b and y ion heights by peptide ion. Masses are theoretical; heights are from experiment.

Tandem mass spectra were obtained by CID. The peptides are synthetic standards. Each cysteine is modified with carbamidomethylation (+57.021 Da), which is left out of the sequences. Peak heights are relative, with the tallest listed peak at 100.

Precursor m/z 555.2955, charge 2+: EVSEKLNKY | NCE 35
182.081 18 y1
229.118 5 b2
269.155 3 y4++
287.148 1 b5++
310.176 9 y2
316.150 1 b3
333.203 4 y5++
400.711 4 b7++
424.219 9 y3
441.240 32 y7++
445.193 2 b4
464.759 100 b8++
490.774 22 y8++
537.303 65 y4
573.288 1 b5
665.398 9 y5
686.372 5 b6
794.441 6 y6
800.415 7 b7
881.473 27 y7
928.510 17 b8
980.541 1 y8

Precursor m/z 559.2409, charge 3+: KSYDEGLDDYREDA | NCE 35
190.102 1 b3++
205.082 4 y2
216.134 2 b2
312.137 3 b5++
327.148 5 y5++
334.124 5 y3
340.648 6 b6++
379.198 3 b3
384.662 15 y6++
397.190 26 b7++
442.175 52 y7++
454.703 25 b8++
490.226 22 y4
494.225 16 b4
498.717 7 y8++
512.217 30 b9++
527.228 39 y9++
591.749 2 y10++
593.749 15 b10++
623.267 14 b5
649.263 5 y11++
653.289 27 y5
671.799 33 b11++
680.289 33 b6
736.320 35 b12++
768.316 26 y6
774.310 10 y13++
793.373 100 b7
793.834 100 b13++
883.343 30 y7
908.400 8 b8
1023.427 3 b9
1053.448 1 y9

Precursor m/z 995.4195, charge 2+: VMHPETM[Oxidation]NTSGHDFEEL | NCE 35
368.175 20 b3
390.187 1 y3
465.228 1 b4
529.226 1 b9++
537.255 2 y4
572.742 1 b10++
574.746 1 y10++
594.270 5 b5
652.282 1 y5
669.782 4 b12++
695.318 7 b6
727.295 21 b13++
763.309 1 y13++
789.341 7 y6
800.830 24 b14++
842.354 4 b7
846.363 9 y7
929.872 100 b16++
933.395 9 y8
945.885 4 y16++
956.396 4 b8
1034.443 3 y9
1057.444 6 b9
1144.476 5 b10
1148.485 5 y10
1201.498 6 b11
1295.521 2 y11
1338.557 10 b12
1396.568 6 y12
1453.583 8 b13
1525.611 2 y13
1600.652 1 b14
1622.664 42 y14
1729.694 1 b15
1759.723 1 y15
1858.737 1 b16

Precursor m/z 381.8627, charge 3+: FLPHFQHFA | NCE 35
237.123 1 y2
248.139 1 b4++
261.160 13 b2
321.674 1 b5++
325.158 1 y5++
358.213 1 b3
374.182 1 y3
393.688 1 y6++
442.214 100 y7++
454.232 1 b7++
495.271 1 b4
498.756 3 y8++
502.241 1 y4
527.767 1 b8++
649.309 1 y5
770.398 1 b6
786.368 1 y6

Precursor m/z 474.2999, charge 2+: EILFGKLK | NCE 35
147.113 6 y1
223.160 1 y4++
243.134 35 b2
260.197 9 y2
296.694 2 y5++
353.237 21 y6++
356.218 13 b3
388.292 6 y3
401.247 2 b7++
409.779 16 y7++
445.313 64 y4
503.286 5 b4
560.308 3 b5
592.382 72 y5
688.403 6 b6
705.466 100 y6
801.487 13 b7
818.550 3 y7

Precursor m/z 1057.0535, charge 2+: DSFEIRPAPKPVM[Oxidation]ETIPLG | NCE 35
350.135 1 b3
399.260 4 y4
479.177 11 b4
500.308 1 y5
507.256 2 b9++
571.304 3 b10++
592.261 7 b5
599.331 2 y11++
629.350 2 y6
669.364 36 b12++
683.376 6 y13++
742.882 6 b13++
748.362 100 b6
761.427 3 y14++
776.386 6 y7
807.403 10 b14++
817.969 16 y15++
845.415 8 b7
857.927 12 b15++
875.454 7 y8
882.490 69 y16++
914.469 95 b16++
916.452 86 b8
956.024 5 y17++
962.995 15 b17++
972.507 13 y9
999.540 71 y18++
1013.505 12 b9
1019.538 64 b18++
1100.602 2 y10
1141.600 65 b10
1197.655 11 y11
1238.653 5 b11
1268.692 3 y12
1337.721 15 b12
1365.745 16 y13
1484.757 5 b13
1521.846 5 y14
1613.799 3 b14
1634.930 2 y15
1714.847 2 b15
1763.972 12 y16
1827.931 37 b16
1911.041 1 y17

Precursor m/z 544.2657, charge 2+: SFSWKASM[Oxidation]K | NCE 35
235.108 25 b2
290.660 2 y5++
294.148 4 y2
318.661 1 b5++
322.140 10 b3
354.179 1 b6++
381.180 14 y3
383.699 7 y6++
427.215 100 y7++
452.217 36 y4
471.213 21 b8++
500.750 15 y8++
508.219 6 b4
580.312 33 y5
636.314 5 b5
707.351 13 b6
766.392 35 y6
794.383 4 b7
853.424 76 y7
941.419 15 b8
1000.492 1 y8

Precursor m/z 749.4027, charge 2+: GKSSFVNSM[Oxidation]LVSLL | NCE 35
245.186 11 y2
273.156 2 b3
332.218 21 y3
360.188 4 b4
404.203 1 b8++
431.286 7 y4
507.256 10 b5
534.263 6 b10++
544.370 11 y5
583.797 5 b11++
606.325 47 b6
627.313 32 b12++
683.855 100 b13++
691.406 15 y6
720.367 11 b7
778.438 11 y7
807.400 9 b8
892.481 11 y8
954.435 8 b9
991.549 7 y9
1067.519 17 b10
1138.618 5 y10
1166.587 79 b11
1225.650 1 y11
1253.620 25 b12
1312.682 2 y12
1366.703 1 b13

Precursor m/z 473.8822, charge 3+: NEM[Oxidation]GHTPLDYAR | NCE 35
175.119 5 y1
205.113 1 y3++
244.093 11 b2
246.156 3 y2
262.627 4 y4++
293.108 1 b5++
319.169 2 y5++
343.632 13 b6++
367.695 34 y6++
391.128 6 b3
392.158 4 b7++
409.219 20 y3
418.219 13 y7++
448.150 14 b4
448.700 14 b8++
486.749 3 y8++
506.214 29 b9++
515.259 23 y9++
524.246 27 y4
585.209 3 b5
587.745 3 b10++
588.777 100 y10++
623.264 1 b11++
637.330 6 y5
653.298 17 y11++
686.256 10 b6
734.383 14 y6
783.309 1 b7
835.431 2 y7
896.393 1 b8
972.490 1 y8
1011.420 1 b9

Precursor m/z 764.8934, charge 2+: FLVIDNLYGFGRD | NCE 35
261.160 24 b2
290.146 3 y2
347.167 27 y3
360.228 29 b3
414.206 1 y7++
471.227 2 y8++
473.312 9 b4
494.236 21 y4
528.741 1 y9++
551.257 100 y5
585.283 2 y10++
588.339 12 b5
634.817 25 y11++
691.359 4 y12++
702.382 12 b6
714.321 80 y6
815.466 19 b7
827.405 17 y7
941.448 31 y8
978.529 22 b8
1035.551 8 b9
1056.474 69 y9
1169.559 64 y10
1182.619 24 b10
1239.641 3 b11
1268.627 36 y11
1381.711 1 y12
1395.742 1 b12

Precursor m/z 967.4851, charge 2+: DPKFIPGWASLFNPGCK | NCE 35
307.143 1 y2
341.182 2 b3
364.165 1 y3
461.218 8 y4
471.248 1 b8++
488.250 6 b4
497.245 1 y9++
550.282 1 b10++
575.261 4 y5
601.334 22 b5
606.824 1 b11++
667.322 1 y12++
680.358 1 b12++
698.387 1 b6
722.329 3 y6
723.864 2 y13++
737.380 1 b13++
755.409 1 b7
797.398 1 y14++
814.417 1 b15++
835.413 2 y7
861.445 15 y15++
894.432 1 b16++
922.445 7 y8
941.488 3 b8
993.482 8 y9
1012.525 2 b9
1099.557 1 b10
1179.562 2 y10
1212.641 2 b11
1236.583 3 y11
1333.636 100 y12
1359.710 6 b12
1446.720 11 y13
1473.753 4 b13
1570.805 1 b14
1593.788 7 y14
1627.827 1 b15
1721.883 1 y15
1787.857 1 b16
1818.936 1 y16